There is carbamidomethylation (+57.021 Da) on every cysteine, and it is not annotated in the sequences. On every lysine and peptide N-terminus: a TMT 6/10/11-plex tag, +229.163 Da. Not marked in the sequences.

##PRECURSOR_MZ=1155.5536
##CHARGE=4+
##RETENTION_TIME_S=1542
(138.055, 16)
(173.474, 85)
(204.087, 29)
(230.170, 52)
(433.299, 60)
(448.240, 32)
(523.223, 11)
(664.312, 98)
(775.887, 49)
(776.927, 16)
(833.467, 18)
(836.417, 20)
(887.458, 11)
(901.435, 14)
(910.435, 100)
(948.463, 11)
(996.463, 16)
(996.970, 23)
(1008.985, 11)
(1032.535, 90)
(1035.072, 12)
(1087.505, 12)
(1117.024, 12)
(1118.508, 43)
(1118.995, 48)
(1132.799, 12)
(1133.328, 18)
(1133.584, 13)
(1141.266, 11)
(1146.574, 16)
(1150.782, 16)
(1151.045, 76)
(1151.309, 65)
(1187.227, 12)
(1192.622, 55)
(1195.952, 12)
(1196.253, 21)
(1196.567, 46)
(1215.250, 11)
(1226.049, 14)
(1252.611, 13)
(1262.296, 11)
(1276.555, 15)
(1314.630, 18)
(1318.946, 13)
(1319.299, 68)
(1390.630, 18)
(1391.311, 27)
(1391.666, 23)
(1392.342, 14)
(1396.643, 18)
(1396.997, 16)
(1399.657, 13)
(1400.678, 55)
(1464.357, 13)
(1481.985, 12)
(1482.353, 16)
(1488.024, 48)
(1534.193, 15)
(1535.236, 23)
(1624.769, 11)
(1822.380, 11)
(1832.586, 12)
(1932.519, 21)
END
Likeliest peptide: W[Dioxidation]TDGPCGGTKPGDGDEDGCVCIELYKPVCGADGK - low
Neutral mass: 4618.185 Da
Assigned peaks: 230.170 (intact tag); 433.299 (y2); 448.240 (b1); 664.312 (b3); 775.887 (b10 2+); 776.927 (y10 2+); 833.467 (y11 2+); 836.417 (y6); 901.435 (b13-H2O 2+); 910.435 (b13 2+); 996.463 (b15 2+); 996.970 (b15 2+ 13C); 1032.535 (y8); 1118.508 (b17 2+); 1151.045 (prec-H2O 4+); 1151.309 (prec-NH3 4+); 1192.622 (y17 2+); 1196.567 (b26 3+); 1276.555 (b20 2+); 1314.630 (y19 2+); 1319.299 (y31 3+); 1391.311 (y33 3+); 1391.666 (y21-H2O 2+); 1400.678 (y21 2+); 1534.193 (b24 2+); 1535.236 (y24 2+)

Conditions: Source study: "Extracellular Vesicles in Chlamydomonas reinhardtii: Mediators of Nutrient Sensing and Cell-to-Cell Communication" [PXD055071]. The sample comes from Chlamydomonas reinhardtii. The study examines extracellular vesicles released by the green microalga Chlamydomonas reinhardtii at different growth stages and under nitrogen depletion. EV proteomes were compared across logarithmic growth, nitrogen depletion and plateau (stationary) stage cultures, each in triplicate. Recorded for this sample: material: extracellular vesicles from culture medium. Proteins were proteolysed with trypsin. Setup: Orbitrap Fusion, HCD.